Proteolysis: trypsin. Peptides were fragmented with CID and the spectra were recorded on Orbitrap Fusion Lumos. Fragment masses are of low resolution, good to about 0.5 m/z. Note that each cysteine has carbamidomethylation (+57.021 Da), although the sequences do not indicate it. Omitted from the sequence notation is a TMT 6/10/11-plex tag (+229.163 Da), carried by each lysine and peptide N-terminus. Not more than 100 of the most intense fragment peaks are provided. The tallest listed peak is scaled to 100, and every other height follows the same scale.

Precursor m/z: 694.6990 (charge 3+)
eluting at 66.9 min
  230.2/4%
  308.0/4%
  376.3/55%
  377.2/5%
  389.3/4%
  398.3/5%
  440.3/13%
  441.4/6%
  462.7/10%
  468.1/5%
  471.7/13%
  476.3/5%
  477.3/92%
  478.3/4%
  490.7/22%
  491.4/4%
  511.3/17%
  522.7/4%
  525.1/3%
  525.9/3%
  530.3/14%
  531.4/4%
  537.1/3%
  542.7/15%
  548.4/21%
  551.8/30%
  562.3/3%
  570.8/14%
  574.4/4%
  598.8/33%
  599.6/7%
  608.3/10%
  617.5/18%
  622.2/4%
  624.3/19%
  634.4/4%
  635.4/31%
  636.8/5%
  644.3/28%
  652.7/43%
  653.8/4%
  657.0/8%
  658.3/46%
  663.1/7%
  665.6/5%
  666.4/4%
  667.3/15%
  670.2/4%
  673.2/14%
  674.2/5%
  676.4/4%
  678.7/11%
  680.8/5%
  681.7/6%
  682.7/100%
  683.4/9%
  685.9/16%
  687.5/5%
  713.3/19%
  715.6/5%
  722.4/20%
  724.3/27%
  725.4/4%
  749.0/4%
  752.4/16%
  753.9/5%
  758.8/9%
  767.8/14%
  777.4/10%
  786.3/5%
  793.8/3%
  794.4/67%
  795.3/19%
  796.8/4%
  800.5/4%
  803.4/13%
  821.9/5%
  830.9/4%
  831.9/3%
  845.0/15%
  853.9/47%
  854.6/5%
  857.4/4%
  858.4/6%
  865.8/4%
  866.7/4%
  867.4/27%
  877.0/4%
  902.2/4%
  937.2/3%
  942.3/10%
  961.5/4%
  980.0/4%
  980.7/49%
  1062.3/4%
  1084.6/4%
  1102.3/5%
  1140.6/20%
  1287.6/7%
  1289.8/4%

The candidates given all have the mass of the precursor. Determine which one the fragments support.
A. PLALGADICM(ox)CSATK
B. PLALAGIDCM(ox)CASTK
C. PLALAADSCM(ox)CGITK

Candidate A. Number of matched b and y ions: 23 for A, 20 for B and 8 for C.

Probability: 0.99
Matched peaks: 376.3 y1+, 377.2 y1+ isotope, 440.3 b2+, 471.7 y6++, 477.3 y2+, 478.3 y2+ isotope, 490.7 b8++, 511.3 b3+, 530.3 y3-H2O+, 531.4 y3-H2O+ isotope, 542.7 y7-H2O++, 548.4 y3+, 551.8 y7++, 570.8 b9++, 608.3 y8++, 624.3 b4+, 635.4 y4+, 644.3 b10++, 657.0 y9-H2O++, 724.3 b11++, 752.4 b6+, 758.8 b12-H2O++, 767.8 b12++, 777.4 y5-H2O+ or y12-H2O++, 786.3 y12++, 794.4 b13-H2O++, 803.4 b13++, 821.9 y13++, 845.0 b14-H2O++, 853.9 b14++, 867.4 b7+, 942.3 y6+, 980.7 b8+, 1140.6 b9+, 1287.6 b10+